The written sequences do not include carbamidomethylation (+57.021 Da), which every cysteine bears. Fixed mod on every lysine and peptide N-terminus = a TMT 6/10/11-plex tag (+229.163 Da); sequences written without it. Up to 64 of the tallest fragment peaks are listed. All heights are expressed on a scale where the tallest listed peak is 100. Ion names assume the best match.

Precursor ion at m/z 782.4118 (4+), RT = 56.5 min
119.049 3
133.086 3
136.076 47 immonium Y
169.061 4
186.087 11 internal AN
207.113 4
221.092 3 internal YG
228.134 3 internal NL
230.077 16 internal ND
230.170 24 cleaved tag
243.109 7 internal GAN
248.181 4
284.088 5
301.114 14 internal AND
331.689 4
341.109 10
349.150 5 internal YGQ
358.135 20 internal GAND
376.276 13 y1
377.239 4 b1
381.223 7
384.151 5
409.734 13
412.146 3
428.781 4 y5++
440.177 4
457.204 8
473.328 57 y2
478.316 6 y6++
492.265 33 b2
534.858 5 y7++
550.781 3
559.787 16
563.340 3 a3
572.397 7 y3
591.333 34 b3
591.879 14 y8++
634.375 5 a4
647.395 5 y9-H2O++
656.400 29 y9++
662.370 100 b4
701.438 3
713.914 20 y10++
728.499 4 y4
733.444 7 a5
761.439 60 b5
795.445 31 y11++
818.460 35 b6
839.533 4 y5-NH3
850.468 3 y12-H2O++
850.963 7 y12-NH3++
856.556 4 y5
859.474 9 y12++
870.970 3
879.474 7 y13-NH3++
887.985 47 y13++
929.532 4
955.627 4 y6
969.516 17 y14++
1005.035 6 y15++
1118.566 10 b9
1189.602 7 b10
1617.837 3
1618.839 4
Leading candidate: FDVAVGANDAYGQYDENLVQRVPK 99%
Formula: C134[13C]8H218N34[15N]2O43; Theoretical neutral mass: 3125.6188 Da; Precursor mass error: -0.2 ppm; Explained intensity: 87%; Observed mass: 3125.618 Da

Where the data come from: The proteins were cleaved with trypsin.